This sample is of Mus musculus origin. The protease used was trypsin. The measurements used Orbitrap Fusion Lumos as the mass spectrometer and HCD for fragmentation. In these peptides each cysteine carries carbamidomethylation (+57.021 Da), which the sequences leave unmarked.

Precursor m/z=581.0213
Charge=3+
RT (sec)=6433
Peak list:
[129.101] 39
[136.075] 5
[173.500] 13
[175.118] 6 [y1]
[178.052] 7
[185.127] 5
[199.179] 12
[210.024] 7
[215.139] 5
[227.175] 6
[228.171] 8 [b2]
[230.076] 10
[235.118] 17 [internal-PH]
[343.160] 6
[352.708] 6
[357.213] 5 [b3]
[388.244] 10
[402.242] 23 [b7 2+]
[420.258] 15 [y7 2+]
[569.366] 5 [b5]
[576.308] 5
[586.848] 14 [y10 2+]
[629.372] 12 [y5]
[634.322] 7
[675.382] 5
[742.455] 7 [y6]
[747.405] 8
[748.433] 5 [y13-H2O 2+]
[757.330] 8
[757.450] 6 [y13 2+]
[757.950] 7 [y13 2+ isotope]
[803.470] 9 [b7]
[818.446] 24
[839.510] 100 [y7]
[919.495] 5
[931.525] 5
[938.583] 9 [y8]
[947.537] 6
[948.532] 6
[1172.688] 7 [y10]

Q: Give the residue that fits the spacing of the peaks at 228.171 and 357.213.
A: The match is glutamate (E): gap 129.042, residue mass 129.043.

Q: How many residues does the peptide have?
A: 15 residues in total.

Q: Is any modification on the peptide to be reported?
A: The answer is no.

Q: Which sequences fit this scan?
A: VKEVLPHVPLNVIQR (99%)
Probably co-isolated: NDIAINELMK, 2+, precursor 580.80. Ions: b2 230.076, b3 343.160, y5 634.322, y6 747.405, y7 818.446, y8 931.525